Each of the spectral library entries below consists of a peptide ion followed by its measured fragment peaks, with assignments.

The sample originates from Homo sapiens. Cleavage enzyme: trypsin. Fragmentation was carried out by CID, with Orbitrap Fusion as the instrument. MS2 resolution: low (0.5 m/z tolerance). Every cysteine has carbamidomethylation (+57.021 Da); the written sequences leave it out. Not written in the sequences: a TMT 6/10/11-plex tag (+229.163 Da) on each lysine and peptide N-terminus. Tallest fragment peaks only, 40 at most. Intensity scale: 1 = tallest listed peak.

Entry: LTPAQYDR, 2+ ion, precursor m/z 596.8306
{175.24, 0.13} [y1] {230.33, 0.27} {273.20, 0.04} [y2-NH3] {315.39, 0.14} [a1] {343.38, 0.30} [b1] {400.41, 0.13}
{416.41, 0.05} [a2] {426.37, 0.06} [b2-H2O] {436.28, 0.09} [y3-NH3] {444.48, 0.44} [b2] {561.49, 0.10} {565.14, 0.15}
{570.38, 0.08} {574.07, 0.05} {575.29, 0.59} {579.05, 0.05} {581.39, 0.07} [y4] {584.38, 0.05}
{586.08, 0.03} {588.15, 0.29} [prec-H2O++] {612.35, 0.16} {652.23, 0.03} {698.91, 0.10} {712.56, 0.05} [a5]
{740.53, 0.36} [b5] {749.58, 0.60} [y6] {758.26, 0.03} {806.25, 0.07} {832.29, 0.03} {850.55, 0.50} [y7]
{903.45, 0.12} {963.59, 0.15} {974.45, 0.05} {1017.44, 0.05} {1018.68, 1.00} [b7] {1034.20, 0.17}
{1035.18, 0.23} {1036.16, 0.17} {1037.18, 0.16} {1038.56, 0.32}
Estimated probability: 99%

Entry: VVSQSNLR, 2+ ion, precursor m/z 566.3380
{175.13, 0.09} [y1] {230.23, 0.49} {301.28, 0.27} [a1] {313.24, 0.07} {329.25, 0.49} [b1] {356.84, 0.06}
{400.33, 0.07} [a2] {428.31, 0.38} [b2] {479.28, 0.09} {489.31, 0.08} [y4] {514.01, 0.09} {515.35, 0.15} [b3]
{517.48, 0.14} {523.77, 0.06} {527.69, 0.07} {534.23, 0.12} {539.52, 0.22} {545.25, 0.61}
{548.50, 0.09} {549.41, 0.07} {551.41, 0.17} {554.62, 0.13} {557.58, 0.69} [prec-H2O++] {617.49, 0.08} [y5]
{625.32, 0.08} [b4-H2O] {643.33, 0.22} [b4] {704.41, 0.50} [y6] {712.29, 0.07} [b5-H2O] {730.34, 0.15} [b5] {803.32, 1.00} [y7]
{804.47, 0.14} [y7 13C] {826.29, 0.06} [b6-H2O] {844.65, 0.49} [b6] {902.26, 0.23} {957.32, 0.30} [b7] {973.24, 0.09}
{974.23, 0.50} {975.24, 0.43} {976.23, 0.44} {977.43, 0.38}
Estimated probability: 99%